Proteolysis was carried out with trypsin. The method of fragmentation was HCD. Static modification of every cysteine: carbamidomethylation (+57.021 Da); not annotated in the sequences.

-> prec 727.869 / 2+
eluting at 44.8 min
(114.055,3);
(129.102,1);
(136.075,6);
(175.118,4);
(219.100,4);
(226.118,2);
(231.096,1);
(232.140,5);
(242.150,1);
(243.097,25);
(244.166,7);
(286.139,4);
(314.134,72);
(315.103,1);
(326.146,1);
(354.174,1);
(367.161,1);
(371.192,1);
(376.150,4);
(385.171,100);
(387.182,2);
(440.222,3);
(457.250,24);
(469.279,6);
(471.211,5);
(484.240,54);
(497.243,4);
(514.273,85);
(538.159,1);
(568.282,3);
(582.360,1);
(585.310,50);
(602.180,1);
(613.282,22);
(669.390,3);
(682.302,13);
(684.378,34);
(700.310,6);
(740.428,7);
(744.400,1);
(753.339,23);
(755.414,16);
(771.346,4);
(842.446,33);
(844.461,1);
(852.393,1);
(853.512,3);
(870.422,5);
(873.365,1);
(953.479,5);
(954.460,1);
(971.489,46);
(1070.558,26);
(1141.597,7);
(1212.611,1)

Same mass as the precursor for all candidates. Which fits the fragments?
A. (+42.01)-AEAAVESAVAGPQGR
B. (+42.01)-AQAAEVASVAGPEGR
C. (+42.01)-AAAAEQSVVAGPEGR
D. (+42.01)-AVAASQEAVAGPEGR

Choice A ((+42.01)-AEAAVESAVAGPQGR).

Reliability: 90%
Fragment annotation:
ion	m/z
b1	114.06
y1	175.12
internal PQ	226.12
y2	232.14
internal AAV	242.15
b2	243.10
a3	286.14
b3	314.13
internal AGPQ	354.17
b4-H2O	367.16
internal EAAV	371.19
b4	385.17
y4-NH3	440.22
y4	457.25
b5	484.24
y5-NH3	497.24
y5	514.27
y6-NH3	568.28
y6	585.31
b6	613.28
b7-H2O	682.30
y7	684.38
b7	700.31
b8-H2O	753.34
y8	755.41
b8	771.35
y9	842.45
b9	870.42
y10-H2O	953.48
y10-NH3	954.46
y10	971.49
y11	1070.56
y12	1141.60